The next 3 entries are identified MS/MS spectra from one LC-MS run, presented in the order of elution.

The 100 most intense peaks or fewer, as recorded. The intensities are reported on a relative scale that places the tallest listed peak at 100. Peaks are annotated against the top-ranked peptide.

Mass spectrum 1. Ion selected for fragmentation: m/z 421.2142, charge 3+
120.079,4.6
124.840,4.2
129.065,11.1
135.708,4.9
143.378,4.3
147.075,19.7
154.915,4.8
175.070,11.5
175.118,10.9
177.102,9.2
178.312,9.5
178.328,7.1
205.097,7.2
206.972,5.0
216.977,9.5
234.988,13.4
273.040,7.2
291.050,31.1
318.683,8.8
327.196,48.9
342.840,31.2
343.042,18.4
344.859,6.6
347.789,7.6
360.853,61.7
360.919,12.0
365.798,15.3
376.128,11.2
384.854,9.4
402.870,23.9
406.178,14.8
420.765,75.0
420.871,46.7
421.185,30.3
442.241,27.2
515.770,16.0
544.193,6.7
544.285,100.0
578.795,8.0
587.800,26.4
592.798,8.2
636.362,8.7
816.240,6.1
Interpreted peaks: 120.08 = imm F; 147.08 = a2; 175.07 = b2; 175.12 = y1; 177.10 = int. GF-CO; 205.10 = int. GF; 318.68 = y5-NH3²⁺; 327.20 = y5²⁺; 442.24 = y7²⁺; 515.77 = y8²⁺; 544.29 = y9²⁺; 578.80 = y10-H2O²⁺; 587.80 = y10²⁺; 636.36 = y5-NH3
Assignment: SSGFTEPPQRR
Estimated probability: 95%
Mods: none
Formula: C53H84N18O18
Precursor mass error: -0.3 ppm
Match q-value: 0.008
Neutral mass: 1260.621 Da

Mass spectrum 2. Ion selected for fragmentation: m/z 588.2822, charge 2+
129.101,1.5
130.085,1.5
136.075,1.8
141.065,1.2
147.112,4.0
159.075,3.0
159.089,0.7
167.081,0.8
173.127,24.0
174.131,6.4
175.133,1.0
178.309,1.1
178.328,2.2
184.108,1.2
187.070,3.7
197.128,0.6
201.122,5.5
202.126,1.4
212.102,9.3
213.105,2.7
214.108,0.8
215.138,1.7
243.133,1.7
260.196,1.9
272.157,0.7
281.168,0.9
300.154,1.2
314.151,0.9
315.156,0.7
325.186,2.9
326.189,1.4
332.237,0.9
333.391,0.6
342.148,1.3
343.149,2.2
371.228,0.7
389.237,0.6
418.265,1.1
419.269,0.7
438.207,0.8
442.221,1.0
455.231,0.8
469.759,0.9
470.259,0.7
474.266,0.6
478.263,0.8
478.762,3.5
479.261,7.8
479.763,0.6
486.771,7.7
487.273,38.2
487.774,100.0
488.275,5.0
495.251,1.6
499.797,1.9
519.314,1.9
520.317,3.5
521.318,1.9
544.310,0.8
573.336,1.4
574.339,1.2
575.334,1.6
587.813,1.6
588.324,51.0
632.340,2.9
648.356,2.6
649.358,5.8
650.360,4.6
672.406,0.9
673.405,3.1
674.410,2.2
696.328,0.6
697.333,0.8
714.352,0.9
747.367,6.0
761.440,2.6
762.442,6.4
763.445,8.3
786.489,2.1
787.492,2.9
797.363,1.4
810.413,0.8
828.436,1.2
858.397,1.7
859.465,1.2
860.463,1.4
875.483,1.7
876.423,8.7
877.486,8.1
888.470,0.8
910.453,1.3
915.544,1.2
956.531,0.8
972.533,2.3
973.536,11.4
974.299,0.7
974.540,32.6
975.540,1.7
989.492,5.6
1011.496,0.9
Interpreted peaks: 129.10 = y1-H2O; 130.09 = y1-NH3; 147.11 = y1; 159.08 = a2; 159.09 = imm W; 187.07 = b2; 260.20 = y2; 272.16 = a3; 300.15 = b3; 371.23 = y3-H2O; 389.24 = y3; 495.25 = y8²⁺; 632.34 = y5; 747.37 = y6; 858.40 = y7-H2O; 989.49 = y8
Assignment: GEIEDGWELK
Estimated probability: 85%
Mods: none
Formula: C52H78N12O19
Precursor mass error: -0.7 ppm
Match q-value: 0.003
Neutral mass: 1174.550 Da
Further peaks fit a co-eluting peptide: SLPNIETSALK [z=2] - 201.12 = b2; 418.27 = y4; 519.31 = y5; 648.36 = y6; 761.44 = y7; 875.48 = y8; 972.53 = y9

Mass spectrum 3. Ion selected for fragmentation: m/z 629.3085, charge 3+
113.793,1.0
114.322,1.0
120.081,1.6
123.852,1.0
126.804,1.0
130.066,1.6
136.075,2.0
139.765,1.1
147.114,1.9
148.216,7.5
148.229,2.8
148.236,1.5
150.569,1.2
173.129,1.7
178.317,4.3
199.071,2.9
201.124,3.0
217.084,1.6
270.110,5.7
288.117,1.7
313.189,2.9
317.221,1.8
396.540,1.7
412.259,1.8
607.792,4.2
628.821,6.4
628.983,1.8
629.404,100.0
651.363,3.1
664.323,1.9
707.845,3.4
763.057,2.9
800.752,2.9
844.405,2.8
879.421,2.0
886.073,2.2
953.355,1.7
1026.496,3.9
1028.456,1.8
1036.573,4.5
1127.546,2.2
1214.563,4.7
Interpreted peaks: 120.08 = imm F; 199.07 = b2-H2O; 217.08 = b2; 270.11 = b3-H2O; 288.12 = b3; 607.79 = y9²⁺; 651.36 = y5; 664.32 = y10²⁺; 707.85 = y11²⁺; 879.42 = y6; 1026.50 = y7; 1127.55 = y8; 1214.56 = y9
Assignment: DTALASISTFC[Nethylmaleimide]PHLER
Estimated probability: 99%
Mods: N-ethylmaleimide on C11
Formula: C82H128N22O27S
Precursor mass error: -0.2 ppm
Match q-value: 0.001
Neutral mass: 1884.904 Da

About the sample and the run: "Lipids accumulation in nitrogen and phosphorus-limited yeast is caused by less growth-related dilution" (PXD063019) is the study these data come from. The study's record names Yarrowia lipolytica and Rhodotorula toruloides. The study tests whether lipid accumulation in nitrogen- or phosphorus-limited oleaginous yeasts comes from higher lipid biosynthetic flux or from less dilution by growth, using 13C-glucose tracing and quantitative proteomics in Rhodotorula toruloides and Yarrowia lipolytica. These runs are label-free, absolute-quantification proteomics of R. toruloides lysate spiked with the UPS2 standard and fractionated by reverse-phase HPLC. Conditions of this sample: strain: IFO0880; material: cells; method: label-free data-dependent acquisition, Orbitrap Fusion Lumos. Protein cleavage by trypsin. The fragments were produced by HCD.